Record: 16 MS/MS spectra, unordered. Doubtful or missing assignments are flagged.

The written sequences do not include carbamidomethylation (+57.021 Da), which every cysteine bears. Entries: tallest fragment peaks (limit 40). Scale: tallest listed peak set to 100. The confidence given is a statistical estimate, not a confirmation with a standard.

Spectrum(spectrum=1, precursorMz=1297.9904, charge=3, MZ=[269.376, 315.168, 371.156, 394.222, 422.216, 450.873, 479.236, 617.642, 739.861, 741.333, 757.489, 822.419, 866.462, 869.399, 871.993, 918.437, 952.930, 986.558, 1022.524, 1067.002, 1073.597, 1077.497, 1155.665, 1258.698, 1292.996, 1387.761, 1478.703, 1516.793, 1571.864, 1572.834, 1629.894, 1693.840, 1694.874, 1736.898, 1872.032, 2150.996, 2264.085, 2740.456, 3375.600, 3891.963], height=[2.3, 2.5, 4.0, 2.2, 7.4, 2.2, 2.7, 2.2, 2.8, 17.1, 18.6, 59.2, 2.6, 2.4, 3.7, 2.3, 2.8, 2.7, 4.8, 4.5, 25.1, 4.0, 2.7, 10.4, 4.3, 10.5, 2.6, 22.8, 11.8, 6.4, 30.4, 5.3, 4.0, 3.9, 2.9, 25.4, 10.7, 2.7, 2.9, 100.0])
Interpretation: GNLHGFDQHMNLLLEDSVEILEEGKSNDLGTIVVR
Confidence: 0.90
Taxon: Nitrososphaera viennensis
Observed mass: 3890.949 Da
Peak assignments:
* 3891.963 = precursor
* 1629.894 = y15
* 1073.597 = y10
* 1516.793 = y14
* 757.489 = y7
* 741.333 = b7
* 1387.761 = y13
* 1258.698 = y12
* 422.216 = b4
* 1067.002 = b19-NH3++
* 871.993 = y16++
* 1872.032 = y17
* 952.930 = b17-NH3++
* 479.236 = b5
* 986.558 = y9
* 315.168 = int(EGK)
* 869.399 = b8
* 394.222 = a4

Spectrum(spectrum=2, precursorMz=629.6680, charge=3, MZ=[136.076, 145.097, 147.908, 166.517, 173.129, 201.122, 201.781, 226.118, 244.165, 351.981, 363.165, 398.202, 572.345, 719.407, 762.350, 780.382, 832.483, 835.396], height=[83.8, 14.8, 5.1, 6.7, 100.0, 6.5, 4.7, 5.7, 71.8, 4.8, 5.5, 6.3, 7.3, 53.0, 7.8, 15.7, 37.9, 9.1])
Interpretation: TAGSVFSEYLIFNTLPK
Confidence: 0.90
Taxon: Nitrososphaera viennensis
Observed mass: 1885.982 Da
Peak assignments:
* 136.076 = immonium Y
* 244.165 = y2
* 719.407 = y6
* 832.483 = y7
* 145.097 = a2
* 572.345 = y5
* 398.202 = b5-H2O
* 363.165 = int(FNT)

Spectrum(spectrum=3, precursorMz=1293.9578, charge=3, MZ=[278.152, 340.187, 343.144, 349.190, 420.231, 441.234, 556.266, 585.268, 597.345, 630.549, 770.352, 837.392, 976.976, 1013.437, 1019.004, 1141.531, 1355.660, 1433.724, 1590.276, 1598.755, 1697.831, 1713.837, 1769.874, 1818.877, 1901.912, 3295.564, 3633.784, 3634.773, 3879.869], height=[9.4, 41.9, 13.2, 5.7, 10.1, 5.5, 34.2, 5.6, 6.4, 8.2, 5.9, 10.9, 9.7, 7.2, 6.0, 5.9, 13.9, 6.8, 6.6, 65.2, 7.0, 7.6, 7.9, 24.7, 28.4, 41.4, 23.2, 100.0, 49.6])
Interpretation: NMPLETDVDQDKIAGITHGFVGADLEYLCKEAAMK
Confidence: 0.90
Taxon: Nitrososphaera viennensis
Observed mass: 3878.852 Da
Peak assignments:
* 3634.773 = y33
* 1598.755 = y14
* 3879.869 = precursor
* 340.187 = int(PLE)
* 3295.564 = y30
* 1901.912 = y17
* 1355.660 = y11
* 343.144 = b3
* 837.392 = y7
* 420.231 = y4
* 278.152 = y2
* 1697.831 = y15
* 349.190 = y3
* 585.268 = b5
* 441.234 = int(PLET)

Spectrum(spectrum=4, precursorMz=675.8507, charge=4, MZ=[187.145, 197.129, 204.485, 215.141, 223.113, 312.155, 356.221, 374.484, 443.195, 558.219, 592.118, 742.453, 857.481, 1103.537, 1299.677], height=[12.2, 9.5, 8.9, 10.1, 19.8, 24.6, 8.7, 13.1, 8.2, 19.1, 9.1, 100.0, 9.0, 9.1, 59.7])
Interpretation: IDKFLEYFTIMPVDMDPSGVVRK
Confidence: 0.60
Observed mass: 2699.374 Da
Peak assignments:
* 742.453 = y7
* 1299.677 = y12
* 312.155 = int(PVD)
* 558.219 = int(PVDMD)
* 187.145 = int(TI-CO)
* 215.141 = int(TI)
* 197.129 = int(PV)
* 1103.537 = y10
* 857.481 = y8
* 443.195 = int(MPVD)

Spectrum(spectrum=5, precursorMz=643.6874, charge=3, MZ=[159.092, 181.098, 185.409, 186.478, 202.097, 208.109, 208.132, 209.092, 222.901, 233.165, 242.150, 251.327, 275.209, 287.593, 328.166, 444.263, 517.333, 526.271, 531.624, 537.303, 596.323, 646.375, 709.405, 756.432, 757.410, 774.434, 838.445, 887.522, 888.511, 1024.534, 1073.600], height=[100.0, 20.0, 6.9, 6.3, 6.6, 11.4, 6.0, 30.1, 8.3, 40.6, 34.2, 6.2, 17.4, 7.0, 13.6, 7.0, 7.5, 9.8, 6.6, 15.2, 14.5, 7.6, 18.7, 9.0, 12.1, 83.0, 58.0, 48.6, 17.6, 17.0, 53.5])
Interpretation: QPFLGALEWIQEEIKK
Confidence: 0.90
Taxon: Nitrososphaera viennensis
Observed mass: 1928.040 Da
Peak assignments:
* 159.092 = immonium W
* 774.434 = y6
* 838.445 = b8-H2O
* 1073.600 = y8
* 887.522 = y7
* 242.150 = int(IQ)
* 209.092 = b2-NH3
* 709.405 = b7-H2O
* 275.209 = y2
* 1024.534 = b9-H2O
* 537.303 = y8++
* 596.323 = b6-H2O
* 757.410 = y6-NH3
* 208.109 = b2-H2O
* 526.271 = b5-NH3
* 756.432 = y6-H2O
* 646.375 = y5
* 517.333 = y4
* 444.263 = y7++

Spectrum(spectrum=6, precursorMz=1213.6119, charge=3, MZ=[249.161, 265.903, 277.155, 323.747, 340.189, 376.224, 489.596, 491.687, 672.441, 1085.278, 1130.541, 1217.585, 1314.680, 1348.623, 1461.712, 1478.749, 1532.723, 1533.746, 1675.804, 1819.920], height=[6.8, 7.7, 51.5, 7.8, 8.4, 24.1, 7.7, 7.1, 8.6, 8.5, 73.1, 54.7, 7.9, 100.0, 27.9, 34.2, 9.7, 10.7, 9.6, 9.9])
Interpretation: YLVLDGWIKENFPEIFAAALMSPAEEDRQSAK
Confidence: 0.90
Taxon: Nitrososphaera viennensis
Observed mass: 3637.814 Da
Peak assignments:
* 1348.623 = y12
* 1130.541 = y10
* 1217.585 = y11
* 277.155 = b2
* 1478.749 = b12
* 1461.712 = y13
* 376.224 = b3
* 1819.920 = precursor++
* 1532.723 = y14
* 340.189 = int(PEI)
* 1314.680 = b11-NH3
* 249.161 = a2

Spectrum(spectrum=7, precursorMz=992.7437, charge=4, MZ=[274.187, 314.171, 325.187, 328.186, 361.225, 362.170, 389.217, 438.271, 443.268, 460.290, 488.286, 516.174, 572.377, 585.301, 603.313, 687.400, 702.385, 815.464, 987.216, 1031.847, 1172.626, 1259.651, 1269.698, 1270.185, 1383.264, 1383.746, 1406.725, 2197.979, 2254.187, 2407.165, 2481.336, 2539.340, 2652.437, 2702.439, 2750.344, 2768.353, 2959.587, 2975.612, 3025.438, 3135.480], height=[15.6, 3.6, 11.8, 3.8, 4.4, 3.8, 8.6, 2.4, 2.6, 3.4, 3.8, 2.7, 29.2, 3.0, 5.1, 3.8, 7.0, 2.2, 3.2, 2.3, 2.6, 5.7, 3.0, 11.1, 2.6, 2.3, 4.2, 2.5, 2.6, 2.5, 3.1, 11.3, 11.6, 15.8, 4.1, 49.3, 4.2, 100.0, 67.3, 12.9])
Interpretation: GLAFVDVLQPCPTYNDINTKEWFSGSNNIDPVTKK
Confidence: 0.90
Taxon: Nitrososphaera viennensis
Observed mass: 3966.946 Da
Peak assignments:
* 3025.438 = y26
* 2768.353 = y24
* 572.377 = y5
* 3135.480 = y27-H2O
* 389.217 = b4
* 702.385 = b7
* 1259.651 = y12
* 603.313 = b6
* 361.225 = a4
* 1406.725 = y13
* 2750.344 = y24-H2O
* 488.286 = b5
* 687.400 = y6
* 362.170 = int(FVD)
* 328.186 = int(DVL)
* 314.171 = int(VDV)
* 460.290 = a5
* 585.301 = b6-H2O
* 1172.626 = y11
* 2407.165 = y21
* 438.271 = int(VLQP)
* 815.464 = b8

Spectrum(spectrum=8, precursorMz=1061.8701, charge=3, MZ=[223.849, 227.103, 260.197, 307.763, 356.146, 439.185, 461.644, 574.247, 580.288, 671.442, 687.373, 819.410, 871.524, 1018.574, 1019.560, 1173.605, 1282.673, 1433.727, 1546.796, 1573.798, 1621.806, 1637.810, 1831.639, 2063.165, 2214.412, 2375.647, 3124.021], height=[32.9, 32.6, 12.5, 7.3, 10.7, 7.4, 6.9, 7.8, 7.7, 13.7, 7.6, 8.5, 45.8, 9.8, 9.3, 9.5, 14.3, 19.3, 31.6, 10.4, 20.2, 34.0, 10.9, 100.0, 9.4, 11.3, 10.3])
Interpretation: IKFNLSGANLDMELPEETYM(ox)AEGLQIIK
Confidence: 0.90
Taxon: Nitrososphaera viennensis
Observed mass: 3182.588 Da
Peak assignments:
* 871.524 = y8
* 1637.810 = y14
* 1546.796 = b14
* 1433.727 = b13
* 1282.673 = y11
* 671.442 = y6
* 260.197 = y2
* 356.146 = int(PEE)
* 1018.574 = y9
* 819.410 = y14++

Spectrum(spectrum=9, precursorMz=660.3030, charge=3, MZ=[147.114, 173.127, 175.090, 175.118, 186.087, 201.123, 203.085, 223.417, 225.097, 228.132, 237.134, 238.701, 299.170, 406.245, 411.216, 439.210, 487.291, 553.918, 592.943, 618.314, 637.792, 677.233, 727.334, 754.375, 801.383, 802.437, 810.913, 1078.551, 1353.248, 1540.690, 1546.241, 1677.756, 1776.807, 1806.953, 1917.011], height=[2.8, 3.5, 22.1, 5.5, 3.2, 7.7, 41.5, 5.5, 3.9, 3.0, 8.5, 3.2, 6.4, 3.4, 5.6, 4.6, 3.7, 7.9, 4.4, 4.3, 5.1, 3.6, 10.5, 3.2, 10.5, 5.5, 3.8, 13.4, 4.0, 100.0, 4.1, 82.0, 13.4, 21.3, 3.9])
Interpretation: MAVHSMEMMIGEAERTR
Confidence: 0.90
Taxon: Nitrososphaera viennensis
Observed mass: 1977.887 Da
Peak assignments:
* 1540.690 = y13
* 1677.756 = y14
* 203.085 = b2
* 175.090 = a2
* 1776.807 = y15
* 727.334 = y12++
* 801.383 = y7-NH3
* 237.134 = int(VH)
* 411.216 = a4
* 175.118 = y1
* 439.210 = b4
* 592.943 = y15+++
* 225.097 = int(HS)

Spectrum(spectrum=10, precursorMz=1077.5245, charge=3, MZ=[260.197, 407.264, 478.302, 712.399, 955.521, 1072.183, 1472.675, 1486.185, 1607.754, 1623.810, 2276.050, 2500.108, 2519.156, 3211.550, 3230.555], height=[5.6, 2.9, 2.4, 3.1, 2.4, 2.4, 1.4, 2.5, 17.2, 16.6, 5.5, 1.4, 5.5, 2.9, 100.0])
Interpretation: IGTEADELGTRVSYDGRPENDKDYAAFLK
Confidence: 0.60
Observed mass: 3229.552 Da
Peak assignments:
* 3230.555 = precursor
* 1607.754 = b15
* 1623.810 = y14
* 260.197 = y2
* 2276.050 = b21
* 2519.156 = b23
* 712.399 = y6
* 407.264 = y3
* 1486.185 = b27++
* 955.521 = y8
* 478.302 = y4

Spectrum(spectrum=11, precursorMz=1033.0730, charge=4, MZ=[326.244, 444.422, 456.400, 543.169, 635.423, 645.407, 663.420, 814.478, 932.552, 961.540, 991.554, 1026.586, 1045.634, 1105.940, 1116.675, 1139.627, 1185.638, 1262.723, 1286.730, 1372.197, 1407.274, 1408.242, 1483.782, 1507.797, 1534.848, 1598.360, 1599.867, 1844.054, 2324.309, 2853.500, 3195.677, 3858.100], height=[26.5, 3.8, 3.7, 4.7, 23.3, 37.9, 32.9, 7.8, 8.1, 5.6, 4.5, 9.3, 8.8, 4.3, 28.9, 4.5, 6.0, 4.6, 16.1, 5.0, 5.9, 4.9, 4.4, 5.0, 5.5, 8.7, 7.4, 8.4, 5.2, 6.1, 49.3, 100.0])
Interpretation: IIVISHPTAIAPGYTPVLHAHTAQVAATISHFVSKIDPR
Confidence: 0.90
Taxon: Nitrososphaera viennensis
Observed mass: 4128.263 Da
Peak assignments:
* 3858.100 = b37
* 645.407 = b6-H2O
* 663.420 = b6
* 1116.675 = b11
* 326.244 = b3
* 635.423 = a6
* 1286.730 = b37+++
* 1026.586 = b20++
* 1045.634 = b10
* 1844.054 = b18
* 932.552 = b9
* 814.478 = y7
* 1185.638 = y10
* 1407.274 = b28-H2O++
* 961.540 = y8
* 1534.848 = b15
* 1507.797 = b30-NH3++
* 1105.940 = b32+++

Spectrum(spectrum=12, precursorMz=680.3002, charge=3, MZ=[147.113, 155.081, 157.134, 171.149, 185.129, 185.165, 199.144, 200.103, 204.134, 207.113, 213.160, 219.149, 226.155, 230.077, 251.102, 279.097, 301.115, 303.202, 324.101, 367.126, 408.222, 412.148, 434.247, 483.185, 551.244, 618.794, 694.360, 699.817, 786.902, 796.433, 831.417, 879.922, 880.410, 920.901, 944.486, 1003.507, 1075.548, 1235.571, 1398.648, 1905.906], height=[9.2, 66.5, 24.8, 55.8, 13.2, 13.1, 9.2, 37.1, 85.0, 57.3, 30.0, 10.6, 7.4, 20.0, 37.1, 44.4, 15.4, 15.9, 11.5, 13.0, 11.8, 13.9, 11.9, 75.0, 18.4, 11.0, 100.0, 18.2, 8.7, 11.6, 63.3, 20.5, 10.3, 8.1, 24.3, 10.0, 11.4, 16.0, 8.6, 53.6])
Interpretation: AGAYDYYCMLHPYMVGK
Confidence: 0.99
Taxon: Nitrososphaera viennensis
Observed mass: 2037.879 Da
Peak assignments:
* 694.360 = y6
* 204.134 = y2
* 831.417 = y7
* 200.103 = b3
* 699.817 = y11++
* 1235.571 = y10
* 303.202 = y3
* 434.247 = y4
* 1075.548 = y9
* 147.113 = y1
* 1398.648 = y11

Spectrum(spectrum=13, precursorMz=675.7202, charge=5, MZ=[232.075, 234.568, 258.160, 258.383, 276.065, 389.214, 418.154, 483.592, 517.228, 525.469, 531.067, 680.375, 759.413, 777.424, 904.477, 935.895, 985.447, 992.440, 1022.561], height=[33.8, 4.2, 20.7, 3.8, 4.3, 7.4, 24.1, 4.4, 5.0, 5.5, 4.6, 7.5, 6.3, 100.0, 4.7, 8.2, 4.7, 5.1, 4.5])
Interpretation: CAWVCDYYAEHAEAFLRDQIVPTEFRK
Confidence: 0.60
Observed mass: 3373.565 Da
Peak assignments:
* 777.424 = y6
* 232.075 = b2
* 418.154 = b3
* 680.375 = y5
* 389.214 = y6++
* 759.413 = y6-H2O
* 517.228 = b4
* 276.065 = int(CD)

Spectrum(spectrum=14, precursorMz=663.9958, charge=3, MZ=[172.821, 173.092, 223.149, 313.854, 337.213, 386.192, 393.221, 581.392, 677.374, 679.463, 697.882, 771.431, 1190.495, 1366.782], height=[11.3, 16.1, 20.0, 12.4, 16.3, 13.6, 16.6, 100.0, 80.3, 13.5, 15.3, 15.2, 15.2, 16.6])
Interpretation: TAYLMDDVAGYINGIAFR
Confidence: 0.60
Observed mass: 1988.966 Da
Peak assignments:
* 677.374 = y6
* 393.221 = y3
* 173.092 = b2

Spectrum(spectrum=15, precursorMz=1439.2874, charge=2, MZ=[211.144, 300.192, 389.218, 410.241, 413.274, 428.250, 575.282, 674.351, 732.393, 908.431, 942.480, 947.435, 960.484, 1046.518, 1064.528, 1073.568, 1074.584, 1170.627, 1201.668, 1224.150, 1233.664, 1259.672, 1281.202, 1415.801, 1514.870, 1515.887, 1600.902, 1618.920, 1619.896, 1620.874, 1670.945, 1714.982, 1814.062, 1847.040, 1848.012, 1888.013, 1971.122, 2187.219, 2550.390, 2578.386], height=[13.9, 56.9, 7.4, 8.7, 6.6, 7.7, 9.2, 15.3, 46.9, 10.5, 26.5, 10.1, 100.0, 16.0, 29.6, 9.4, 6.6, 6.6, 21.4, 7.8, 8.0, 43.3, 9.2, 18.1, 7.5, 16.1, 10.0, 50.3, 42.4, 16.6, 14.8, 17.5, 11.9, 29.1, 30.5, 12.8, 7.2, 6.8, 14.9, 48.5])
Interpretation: VVGTATYTDGVVTLKIPMPYKETIPIA
Confidence: 0.90
Taxon: Nitrososphaera viennensis
Observed mass: 2876.560 Da
Peak assignments:
* 300.192 = y3
* 1618.920 = b16
* 2578.386 = b24
* 732.393 = int(PYKETI)
* 1259.672 = y11
* 1064.528 = b11
* 1714.982 = y15
* 1046.518 = b11-H2O
* 674.351 = b7-H2O
* 2550.390 = a24
* 211.144 = int(IP)
* 1814.062 = y16
* 908.431 = b9
* 1600.902 = b16-H2O
* 410.241 = b5-H2O
* 1224.150 = b23-H2O++
* 428.250 = b5
* 389.218 = int(PYK)
* 413.274 = y4

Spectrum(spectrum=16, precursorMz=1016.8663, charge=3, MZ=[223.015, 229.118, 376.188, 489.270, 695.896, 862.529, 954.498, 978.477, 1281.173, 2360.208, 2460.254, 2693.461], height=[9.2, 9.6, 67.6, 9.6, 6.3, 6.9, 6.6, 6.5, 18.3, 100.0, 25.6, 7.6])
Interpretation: LDFIVTPEQVMQAADGIDKDRAVFTLR
Confidence: 0.60
Observed mass: 3047.577 Da
Peak assignments:
* 2360.208 = y21
* 376.188 = b3
* 489.270 = b4
* 229.118 = b2
* 862.529 = y7
* 695.896 = y12++

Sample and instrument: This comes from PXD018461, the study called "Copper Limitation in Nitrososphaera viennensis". Sample species: Nitrososphaera viennensis EN76. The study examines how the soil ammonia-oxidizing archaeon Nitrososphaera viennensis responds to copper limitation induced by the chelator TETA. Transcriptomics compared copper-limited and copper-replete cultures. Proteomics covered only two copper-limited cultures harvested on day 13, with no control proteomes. The peptides come from proteins digested with trypsin. The spectra were recorded on Q Exactive Plus. Peaks come from MaxQuant's processed lists, in which most multiply charged fragments are given as 1+.